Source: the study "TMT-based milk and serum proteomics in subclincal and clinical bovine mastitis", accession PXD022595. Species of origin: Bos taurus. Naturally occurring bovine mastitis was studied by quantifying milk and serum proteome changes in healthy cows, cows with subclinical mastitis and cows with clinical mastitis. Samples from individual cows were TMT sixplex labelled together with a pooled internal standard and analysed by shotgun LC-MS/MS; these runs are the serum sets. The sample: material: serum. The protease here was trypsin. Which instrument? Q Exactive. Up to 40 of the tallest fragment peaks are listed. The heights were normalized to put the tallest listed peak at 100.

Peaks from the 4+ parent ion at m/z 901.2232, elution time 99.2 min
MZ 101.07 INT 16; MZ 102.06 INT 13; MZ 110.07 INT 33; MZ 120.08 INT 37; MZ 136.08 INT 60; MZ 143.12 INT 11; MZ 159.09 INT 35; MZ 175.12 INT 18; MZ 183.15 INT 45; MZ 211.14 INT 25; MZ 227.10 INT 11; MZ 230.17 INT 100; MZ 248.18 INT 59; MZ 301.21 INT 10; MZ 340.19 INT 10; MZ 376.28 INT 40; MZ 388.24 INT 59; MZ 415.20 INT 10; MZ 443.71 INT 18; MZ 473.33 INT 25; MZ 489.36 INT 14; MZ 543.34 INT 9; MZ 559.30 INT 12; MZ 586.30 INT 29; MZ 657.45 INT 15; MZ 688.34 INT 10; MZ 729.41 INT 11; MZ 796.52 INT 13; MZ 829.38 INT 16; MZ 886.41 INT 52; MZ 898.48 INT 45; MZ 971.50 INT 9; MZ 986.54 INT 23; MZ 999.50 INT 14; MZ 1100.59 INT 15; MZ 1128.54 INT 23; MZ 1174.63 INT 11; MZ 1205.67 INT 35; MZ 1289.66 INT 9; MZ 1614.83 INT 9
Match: (tmt)-GM(ox)TDQDGLEPIIDK(tmt)PLDDYLPLEMVGPR (confidence 90%)
Mods: a TMT 6/10/11-plex tag on the N-terminus, oxidation on M2 and a TMT 6/10/11-plex tag on K14 | Calculated mass: 3600.8461 Da | Backbone bonds with an ion: 10 of 27 | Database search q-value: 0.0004 | Observed mass: 3600.864 Da | Stretches of unproven order: G1-E9, P10-I11, I12-D13, P15-D17, Y19-L20, P21-L22, M24-P27
What each peak is: tag ion (230.17); imm Y (136.08); b7-64 (886.41); y8 (898.48); y19^2 (1205.67); b4-64 (586.30); b9-64 (1128.54); y15^2 (986.54); y1 (175.12); imm Q (101.07); y17^2 (1100.59); b8-64 (999.50); imm E (102.06); y5 (559.30); y10 (1174.63); y6 (688.34); internal-LEP (340.19); y11 (1289.66); y14 (1614.83)